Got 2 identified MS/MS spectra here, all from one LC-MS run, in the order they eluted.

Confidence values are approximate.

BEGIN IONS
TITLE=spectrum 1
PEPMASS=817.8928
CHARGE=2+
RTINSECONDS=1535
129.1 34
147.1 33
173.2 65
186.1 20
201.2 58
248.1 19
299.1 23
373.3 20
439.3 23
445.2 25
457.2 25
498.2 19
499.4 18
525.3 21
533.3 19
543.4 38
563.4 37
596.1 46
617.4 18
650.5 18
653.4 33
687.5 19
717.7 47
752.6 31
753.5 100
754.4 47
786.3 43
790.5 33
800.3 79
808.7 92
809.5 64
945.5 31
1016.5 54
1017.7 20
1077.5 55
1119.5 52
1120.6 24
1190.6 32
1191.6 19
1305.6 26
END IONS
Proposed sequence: SLEDACAEAQRVNTK
Assignment confidence: confident
Also possible: -
Chemical formula: C65H111N21O26S; Error: -1.2 ppm; From protein: Structural maintenance of chromosomes protein 2 (Smc2, Q8CG48); Order not fixed by the main ion series: S1-L2, E8-Q10, R11-N13
Matched peaks:
147.1,y1
248.1,y2
617.4,y5
945.5,y8
1016.5,y9
1119.5,y10
1190.6,y11
596.1,y11²⁺
1305.6,y12
653.4,y12²⁺
201.2,b2
445.2,b4
129.1,y1-H2O
498.2,b5-H2O
173.2,a2
808.7,p-H2O²⁺
1017.7,y9 M+1
1120.6,y10 M+1
1191.6,y11 M+1

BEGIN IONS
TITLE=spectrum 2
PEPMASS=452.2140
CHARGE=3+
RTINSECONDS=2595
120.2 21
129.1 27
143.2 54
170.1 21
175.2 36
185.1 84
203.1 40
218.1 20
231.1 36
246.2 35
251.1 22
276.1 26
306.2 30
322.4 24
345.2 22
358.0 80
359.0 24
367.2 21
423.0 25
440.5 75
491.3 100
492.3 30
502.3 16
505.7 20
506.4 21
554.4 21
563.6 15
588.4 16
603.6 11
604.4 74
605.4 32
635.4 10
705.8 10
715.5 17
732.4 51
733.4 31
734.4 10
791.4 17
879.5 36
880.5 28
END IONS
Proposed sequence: DDNMFQIGKMR
Assignment confidence: confident
Also possible: -
Chemical formula: C56H91N17O18S2; Error: +2.4 ppm; From protein: Activated RNA polymerase II transcriptional coactivator p15 (Sub1, P11031); Order not fixed by the main ion series: G8-K9
Matched peaks:
175.2,y1
306.2,y2
491.3,y4
246.2,y4²⁺
604.4,y5
732.4,y6
879.5,y7
440.5,y7²⁺
505.7,y8²⁺
231.1,b2
345.2,b3
715.5,y6-NH3
203.1,a2
120.2,immonium F
492.3,y4 M+1
605.4,y5 M+1
733.4,y6 M+1

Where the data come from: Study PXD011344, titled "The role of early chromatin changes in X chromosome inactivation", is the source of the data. Species of origin: Mus musculus. Sample details: strain: TX1072 female embryonic stem cell line or derived clone; material: embryonic stem cell nuclear extract; extract: anti-FLAG immunoprecipitation, on-bead digest. Protein digestion was performed with trypsin. The spectra come from Orbitrap Fusion, and fragmentation was by HCD. Fragment tolerance: 0.5 m/z.